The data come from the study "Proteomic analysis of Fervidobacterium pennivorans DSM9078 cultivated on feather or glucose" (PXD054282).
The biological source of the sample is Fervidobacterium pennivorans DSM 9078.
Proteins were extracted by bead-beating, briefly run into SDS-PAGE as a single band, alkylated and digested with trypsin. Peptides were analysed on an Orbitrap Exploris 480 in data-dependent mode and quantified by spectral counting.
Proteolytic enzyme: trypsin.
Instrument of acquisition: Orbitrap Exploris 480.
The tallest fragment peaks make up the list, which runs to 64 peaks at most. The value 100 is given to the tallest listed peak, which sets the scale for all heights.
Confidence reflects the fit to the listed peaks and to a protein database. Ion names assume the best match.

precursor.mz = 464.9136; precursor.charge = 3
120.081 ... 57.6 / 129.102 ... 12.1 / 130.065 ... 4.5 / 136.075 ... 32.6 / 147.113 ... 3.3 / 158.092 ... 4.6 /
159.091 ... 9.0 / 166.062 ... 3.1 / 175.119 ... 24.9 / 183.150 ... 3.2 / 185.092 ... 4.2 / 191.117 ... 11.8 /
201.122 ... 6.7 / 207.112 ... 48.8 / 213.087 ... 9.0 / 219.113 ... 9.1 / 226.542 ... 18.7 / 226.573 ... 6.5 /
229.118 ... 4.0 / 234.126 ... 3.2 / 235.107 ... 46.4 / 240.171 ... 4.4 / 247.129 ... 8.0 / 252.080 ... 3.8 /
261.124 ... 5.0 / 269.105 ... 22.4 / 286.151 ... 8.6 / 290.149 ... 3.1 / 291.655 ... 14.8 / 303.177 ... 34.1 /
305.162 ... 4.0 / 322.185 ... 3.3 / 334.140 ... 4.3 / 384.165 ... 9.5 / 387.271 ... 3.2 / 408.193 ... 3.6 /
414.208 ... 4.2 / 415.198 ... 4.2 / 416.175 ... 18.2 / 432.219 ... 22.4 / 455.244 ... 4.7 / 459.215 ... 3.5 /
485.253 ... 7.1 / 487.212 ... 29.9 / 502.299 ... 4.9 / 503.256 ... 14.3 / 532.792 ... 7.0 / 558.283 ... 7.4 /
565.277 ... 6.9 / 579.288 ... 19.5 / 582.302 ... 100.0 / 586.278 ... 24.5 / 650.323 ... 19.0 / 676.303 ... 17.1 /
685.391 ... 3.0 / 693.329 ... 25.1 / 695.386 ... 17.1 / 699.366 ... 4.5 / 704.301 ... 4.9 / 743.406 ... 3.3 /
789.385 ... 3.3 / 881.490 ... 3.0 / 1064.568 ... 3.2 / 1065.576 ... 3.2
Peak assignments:
y1+ 175.12
y2+ 303.18
y3+ 432.22
y4+ 503.26
y5+ 650.32
b6+ 743.41
y1-NH3+ 158.09
y2-NH3+ 286.15
y3-H2O+ 414.21
internal-DIW 415.20
immonium F 120.08
immonium W 159.09
Call: SKDIWIFAEQR
How sure: confident
Alternatives: none found
Modifications: none
Elemental formula: C64H97N17O18
Intensity explained: 25%
Likely also present: MHFAVINFEQR, 3+, precursor 464.57. Ions: b2+ 269.11, b3+ 416.18, b4+ 487.21, y4+ 579.29, b5+ 586.28, y5+ 693.33, b6+ 699.37